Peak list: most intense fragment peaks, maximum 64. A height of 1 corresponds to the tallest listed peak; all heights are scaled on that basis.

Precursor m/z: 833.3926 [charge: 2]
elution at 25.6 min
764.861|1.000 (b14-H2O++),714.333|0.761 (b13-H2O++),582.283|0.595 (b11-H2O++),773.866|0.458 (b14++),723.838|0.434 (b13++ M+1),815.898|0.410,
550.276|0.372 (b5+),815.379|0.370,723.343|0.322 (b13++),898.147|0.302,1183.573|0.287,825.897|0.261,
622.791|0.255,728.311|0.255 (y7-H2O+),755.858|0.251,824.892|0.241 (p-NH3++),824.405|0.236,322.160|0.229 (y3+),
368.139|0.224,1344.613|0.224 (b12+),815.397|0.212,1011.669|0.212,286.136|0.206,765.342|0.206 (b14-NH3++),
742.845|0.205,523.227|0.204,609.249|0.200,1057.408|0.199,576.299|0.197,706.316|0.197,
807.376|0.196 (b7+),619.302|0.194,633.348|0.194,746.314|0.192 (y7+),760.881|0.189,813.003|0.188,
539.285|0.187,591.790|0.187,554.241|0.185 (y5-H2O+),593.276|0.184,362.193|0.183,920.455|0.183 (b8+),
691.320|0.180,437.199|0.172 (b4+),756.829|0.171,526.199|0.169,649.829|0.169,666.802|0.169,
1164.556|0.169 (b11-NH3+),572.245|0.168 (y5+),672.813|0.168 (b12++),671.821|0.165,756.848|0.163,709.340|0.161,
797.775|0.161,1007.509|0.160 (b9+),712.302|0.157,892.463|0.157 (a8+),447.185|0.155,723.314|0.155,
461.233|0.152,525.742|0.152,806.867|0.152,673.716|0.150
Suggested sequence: PAHMLQEISSSYTTT - very high
Theoretical neutral mass: 1664.7716 Da; Matched intensity: 45%; From protein: Acyl-CoA desaturase 1 (Scd1, P13516); Residues: 2-16; Precursor neutral mass: 1664.771 Da

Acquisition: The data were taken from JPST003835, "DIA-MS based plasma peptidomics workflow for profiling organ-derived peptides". The sample is from Mus musculus. Sample details: material: liver; extract: endogenous peptide extract. The experiment did not involve protease digestion of the sample. The instrument used was timsTOF HT.